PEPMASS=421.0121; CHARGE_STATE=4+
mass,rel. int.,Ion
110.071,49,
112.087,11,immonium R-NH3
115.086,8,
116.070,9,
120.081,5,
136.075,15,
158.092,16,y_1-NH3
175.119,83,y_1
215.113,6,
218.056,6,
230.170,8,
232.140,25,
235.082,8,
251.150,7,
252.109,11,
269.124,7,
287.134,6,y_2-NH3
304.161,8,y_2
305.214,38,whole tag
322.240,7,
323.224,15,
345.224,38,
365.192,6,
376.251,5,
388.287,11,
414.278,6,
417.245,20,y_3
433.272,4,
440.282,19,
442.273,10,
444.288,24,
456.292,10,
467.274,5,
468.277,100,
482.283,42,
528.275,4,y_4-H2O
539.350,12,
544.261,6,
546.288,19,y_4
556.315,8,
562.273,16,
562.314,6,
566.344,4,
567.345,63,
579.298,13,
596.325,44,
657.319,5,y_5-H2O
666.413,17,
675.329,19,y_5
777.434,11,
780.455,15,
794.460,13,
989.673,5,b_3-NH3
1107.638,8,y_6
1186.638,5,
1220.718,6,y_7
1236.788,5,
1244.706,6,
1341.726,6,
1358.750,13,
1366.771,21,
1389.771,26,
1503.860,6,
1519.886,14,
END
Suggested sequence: (+304.21)-RLK(+304.21)EEIER, probability 0.99
Modifications: a TMTpro tag on the N-terminus and a TMTpro tag on K3
Formula: C61[13C]14H131N17[15N]4O21
Theoretical neutral mass: 1680.0179 Da
Precursor mass error: +0.8 ppm
Intensity explained: 24%
Cleavages seen: 7 of 7
Source protein: Caldesmon 1 (Cald1, E9QA15)
Position in protein: 579-586
Residues whose order the peaks leave open: none

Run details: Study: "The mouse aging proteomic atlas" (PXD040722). The sample was prepared from Mus musculus. Recorded for this sample: strain: C57BL/6J; genotype: wild type; mixed in run: ages 6, 15, 24 and 30 months. Protease: trypsin. MS/MS acquired on Orbitrap Fusion Lumos.